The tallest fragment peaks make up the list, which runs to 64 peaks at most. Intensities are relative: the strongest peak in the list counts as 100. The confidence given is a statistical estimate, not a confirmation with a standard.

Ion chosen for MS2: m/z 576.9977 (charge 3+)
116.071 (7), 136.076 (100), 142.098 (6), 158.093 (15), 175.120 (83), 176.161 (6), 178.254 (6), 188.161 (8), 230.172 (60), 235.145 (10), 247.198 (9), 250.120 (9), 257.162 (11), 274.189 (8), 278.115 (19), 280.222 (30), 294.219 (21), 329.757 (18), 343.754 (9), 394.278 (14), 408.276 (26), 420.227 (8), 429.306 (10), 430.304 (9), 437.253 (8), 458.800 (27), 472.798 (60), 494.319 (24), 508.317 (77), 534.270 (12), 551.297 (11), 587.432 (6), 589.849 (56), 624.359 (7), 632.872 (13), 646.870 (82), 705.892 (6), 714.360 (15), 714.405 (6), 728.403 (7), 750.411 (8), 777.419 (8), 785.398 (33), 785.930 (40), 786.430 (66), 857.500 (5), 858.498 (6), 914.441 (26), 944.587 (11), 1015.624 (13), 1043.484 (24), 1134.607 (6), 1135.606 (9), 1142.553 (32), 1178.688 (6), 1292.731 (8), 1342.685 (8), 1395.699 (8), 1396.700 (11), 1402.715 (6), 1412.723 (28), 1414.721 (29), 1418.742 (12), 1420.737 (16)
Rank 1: [TMT6plex]-K[TMT6plex]VEEAYNYVR
Probability correct: 0.99
PTMs: a TMT 6/10/11-plex tag on the N-terminus and a TMT 6/10/11-plex tag on K1
From protein: Small ribosomal subunit protein uS2 (rpsB, B8FRG5)
Protein positions: 49-58
Species: Desulfitobacterium hafniense
Fragment matches: 136.076 imm Y, 158.093 y1-NH3, 175.120 y1, 230.172 whole tag, 250.120 int. YN-CO, 257.162 y2-NH3, 274.189 y2, 278.115 int. YN, 294.219 b1++, 343.754 b2++, 408.276 b3++, 420.227 y3-NH3, 437.253 y3, 472.798 b4++, 508.317 b5++, 534.270 y4-NH3, 551.297 y4, 587.432 b1, 589.849 b6++, 646.870 b7++, 714.360 y5, 728.403 b8++, 785.398 y6, 914.441 y7, 944.587 b4, 1015.624 b5, 1043.484 y8, 1142.553 y9, 1178.688 b6, 1292.731 b7

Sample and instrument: This sample is of Desulfitobacterium hafniense DCB-2 origin. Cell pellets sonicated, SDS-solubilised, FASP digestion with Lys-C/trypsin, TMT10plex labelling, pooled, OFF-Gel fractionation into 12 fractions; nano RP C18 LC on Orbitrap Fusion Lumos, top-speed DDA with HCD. Recorded for this sample: strain: DCB-2; material: cells; extract: OFF-Gel peptide fraction; fraction: 07. Proteolysis: trypsin. The mass spectrometer used was Orbitrap Fusion Lumos, with HCD as the fragmentation method.